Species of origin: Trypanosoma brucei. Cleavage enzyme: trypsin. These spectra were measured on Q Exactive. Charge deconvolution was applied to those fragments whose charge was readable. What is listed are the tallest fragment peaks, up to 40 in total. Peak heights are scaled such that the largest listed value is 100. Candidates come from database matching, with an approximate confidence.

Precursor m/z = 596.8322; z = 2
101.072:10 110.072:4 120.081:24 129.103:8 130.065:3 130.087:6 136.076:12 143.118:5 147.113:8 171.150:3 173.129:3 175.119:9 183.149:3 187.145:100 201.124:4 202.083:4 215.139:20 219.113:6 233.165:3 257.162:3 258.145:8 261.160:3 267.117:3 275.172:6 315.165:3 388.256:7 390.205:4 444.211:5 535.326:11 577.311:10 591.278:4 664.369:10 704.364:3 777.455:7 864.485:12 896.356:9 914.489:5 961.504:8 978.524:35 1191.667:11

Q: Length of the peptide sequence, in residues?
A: Residue count: 10.

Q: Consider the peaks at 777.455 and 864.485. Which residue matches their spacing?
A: A residue mass of 87.032, that of serine (S), matches the observed gap of 87.030.

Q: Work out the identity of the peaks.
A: Imm-Q (101.072), Imm-F (120.081), y1-H2O (129.103), y1-NH3 (130.087), y1 (147.113), internal-SL-CO (173.129), a2 (187.145), internal-SL (201.124), internal-NS (202.083), b2 (215.139), internal-FL-CO (233.165), y2-H2O (257.162), y2-NH3 (258.145), internal-FL (261.160), y2 (275.172), internal-LNS (315.165), y3 (388.256), internal-LEF (390.205), internal-NSLE (444.211), y4 (535.326), y5 (664.369), y6 (777.455), y7 (864.485), y8-NH3 (961.504), y8 (978.524)

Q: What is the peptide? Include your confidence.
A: TLNSLEFLQK
Estimated confidence: 99%